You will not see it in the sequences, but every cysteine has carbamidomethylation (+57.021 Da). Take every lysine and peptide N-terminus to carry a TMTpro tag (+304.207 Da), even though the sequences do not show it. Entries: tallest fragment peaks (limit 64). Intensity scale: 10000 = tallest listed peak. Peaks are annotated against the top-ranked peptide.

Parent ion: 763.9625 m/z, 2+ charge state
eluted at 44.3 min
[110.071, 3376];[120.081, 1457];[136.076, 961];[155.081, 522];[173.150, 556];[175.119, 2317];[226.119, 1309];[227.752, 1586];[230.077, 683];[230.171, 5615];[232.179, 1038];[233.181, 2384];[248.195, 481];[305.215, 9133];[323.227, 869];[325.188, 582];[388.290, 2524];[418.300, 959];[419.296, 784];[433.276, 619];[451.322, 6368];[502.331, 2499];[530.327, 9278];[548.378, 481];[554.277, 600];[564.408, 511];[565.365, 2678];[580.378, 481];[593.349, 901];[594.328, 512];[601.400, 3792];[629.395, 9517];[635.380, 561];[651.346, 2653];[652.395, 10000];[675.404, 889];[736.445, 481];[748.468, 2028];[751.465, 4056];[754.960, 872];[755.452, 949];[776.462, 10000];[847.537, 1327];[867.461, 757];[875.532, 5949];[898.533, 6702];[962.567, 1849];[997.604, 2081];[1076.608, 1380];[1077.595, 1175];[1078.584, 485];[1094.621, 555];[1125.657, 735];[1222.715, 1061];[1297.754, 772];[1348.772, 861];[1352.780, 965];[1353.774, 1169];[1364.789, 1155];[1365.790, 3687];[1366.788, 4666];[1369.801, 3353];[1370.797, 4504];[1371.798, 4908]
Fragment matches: 451.322 (y1 +K), 565.365 (y2 +N), 652.395 (y3 +S), 751.465 (y4 +V), 898.533 (y5 +F), 997.604 (y6 +V), 1125.657 (y7 +Q), 530.327 (b2 +PQ), 629.395 (b3 +V), 776.462 (b4 +F), 875.532 (b5 +V), 962.567 (b6 +S), 1076.608 (b7 +N), 502.331 (a2), 601.400 (a3), 748.468 (a4), 847.537 (a5), 754.960 (precursor-H2O^2+), 755.452 (precursor-NH3^2+), 120.081 (imm. F), 305.215 (whole tag)
Sequence: PQVFVSNK (firm)
Elemental formula: C58[13C]14H117N13[15N]4O18
Theoretical neutral mass: 1525.9114 Da
Precursor error: -0.6 ppm
Share of listed intensity explained: 59%
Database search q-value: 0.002
From protein: Mannose-1-phosphate guanylyltransferase catalytic subunit beta (GMPPB, Q9Y5P6)
Residues: 163-170
Species: Homo sapiens
Precursor neutral mass: 1525.910 Da
Order not shown by the fragments: none

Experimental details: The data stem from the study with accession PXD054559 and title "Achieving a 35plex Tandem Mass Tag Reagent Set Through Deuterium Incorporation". The sample derives from Homo sapiens. Sample details: material: cells. Digest: trypsin. Fragmentation: HCD.